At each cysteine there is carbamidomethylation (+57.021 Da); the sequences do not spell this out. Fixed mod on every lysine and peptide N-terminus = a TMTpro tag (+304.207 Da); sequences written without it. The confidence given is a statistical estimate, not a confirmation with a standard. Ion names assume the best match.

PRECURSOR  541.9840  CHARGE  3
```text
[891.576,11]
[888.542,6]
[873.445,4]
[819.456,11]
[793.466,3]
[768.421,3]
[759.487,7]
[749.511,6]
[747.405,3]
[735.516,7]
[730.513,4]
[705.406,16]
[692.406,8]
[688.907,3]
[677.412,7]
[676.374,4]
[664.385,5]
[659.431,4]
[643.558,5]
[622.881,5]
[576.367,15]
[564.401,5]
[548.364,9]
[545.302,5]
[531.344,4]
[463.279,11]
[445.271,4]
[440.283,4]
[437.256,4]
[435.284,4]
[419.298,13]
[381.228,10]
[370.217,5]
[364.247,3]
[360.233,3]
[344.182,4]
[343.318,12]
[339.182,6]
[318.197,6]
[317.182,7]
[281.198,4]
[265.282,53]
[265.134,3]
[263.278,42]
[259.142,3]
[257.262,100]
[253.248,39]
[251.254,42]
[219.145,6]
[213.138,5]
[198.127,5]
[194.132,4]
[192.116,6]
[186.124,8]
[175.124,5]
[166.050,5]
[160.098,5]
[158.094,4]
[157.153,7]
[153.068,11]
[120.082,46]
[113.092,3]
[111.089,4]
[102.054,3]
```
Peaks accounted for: 692.406 (y6), 463.279 (b2 +SA), 576.367 (b3 +L), 705.406 (b4 +E), 819.456 (b5 +N), 158.094 (y1-NH3), 259.142 (y2-NH3), 445.271 (b2-H2O), 364.247 (a1), 435.284 (a2), 548.364 (a3), 677.412 (a4), 102.054 (imm E), 120.082 (imm F)
Putative IDs:
1) SALENIVFAVTR (high)
Modifications: only the fixed ones; Chemical formula: C67[13C]7H123N17[15N]2O21; Mass error: -0.9 ppm; Share of listed intensity explained: 22%; Bonds covered: 5 of 11; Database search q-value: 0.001; Measured neutral mass: 1622.930 Da; Order not shown by the fragments: S1-A2, V7-R12

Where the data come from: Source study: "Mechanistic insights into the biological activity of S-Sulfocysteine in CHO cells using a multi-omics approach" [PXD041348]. The sample comes from Cricetulus griseus. Conditions of this sample: run type: fraction series; strain: CHO-K1 GS; material: cells; extract: tryptic peptides, high pH reversed-phase fraction; fraction: fraction 4. Proteins were cut into peptides with trypsin. Tandem mass spectra were obtained on timsTOF Pro.